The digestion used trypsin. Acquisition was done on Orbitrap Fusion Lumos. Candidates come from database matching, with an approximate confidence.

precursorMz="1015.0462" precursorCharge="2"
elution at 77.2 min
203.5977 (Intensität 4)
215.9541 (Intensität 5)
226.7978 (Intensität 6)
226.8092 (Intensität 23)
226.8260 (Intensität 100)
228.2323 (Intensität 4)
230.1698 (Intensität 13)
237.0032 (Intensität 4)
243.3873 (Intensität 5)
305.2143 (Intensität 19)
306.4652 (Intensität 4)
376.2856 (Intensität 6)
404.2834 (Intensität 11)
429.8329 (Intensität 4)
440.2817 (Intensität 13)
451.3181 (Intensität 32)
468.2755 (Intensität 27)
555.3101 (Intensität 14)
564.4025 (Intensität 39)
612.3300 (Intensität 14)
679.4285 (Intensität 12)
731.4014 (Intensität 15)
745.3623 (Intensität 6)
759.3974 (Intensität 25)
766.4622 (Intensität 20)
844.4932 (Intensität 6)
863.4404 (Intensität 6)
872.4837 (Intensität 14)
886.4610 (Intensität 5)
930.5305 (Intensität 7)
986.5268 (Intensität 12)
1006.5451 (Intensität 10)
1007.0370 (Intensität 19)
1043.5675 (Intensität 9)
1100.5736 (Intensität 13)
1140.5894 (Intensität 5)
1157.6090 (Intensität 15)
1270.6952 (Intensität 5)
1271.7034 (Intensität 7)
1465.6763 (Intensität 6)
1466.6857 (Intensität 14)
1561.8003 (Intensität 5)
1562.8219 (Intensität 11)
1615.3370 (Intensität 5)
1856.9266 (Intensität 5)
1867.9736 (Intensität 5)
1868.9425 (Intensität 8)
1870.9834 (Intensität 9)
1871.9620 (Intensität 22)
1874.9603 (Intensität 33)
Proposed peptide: (tmtpro)-YSGFLNNYSDLK(tmtpro) 99%
Formula: C81[13C]14H143N17[15N]4O27; Theoretical neutral mass: 2028.0813 Da; Mass error: -1.7 ppm; Explained intensity: 47%; Backbone bonds with an ion: 11 of 11
Assigned peaks: 305.2143 = tag ion, 440.2817 = a1, 451.3181 = y1, 468.2755 = b1, 555.3101 = b2, 564.4025 = y2, 612.3300 = b3, 679.4285 = y3, 731.4014 = a4, 759.3974 = b4, 766.4622 = y4, 872.4837 = b5, 986.5268 = b6, 1043.5675 = y6, 1100.5736 = b7, 1140.5894 = y7-17, 1157.6090 = y7, 1270.6952 = y8, 1271.7034 = y8 iso1, 1465.6763 = b10, 1561.8003 = y11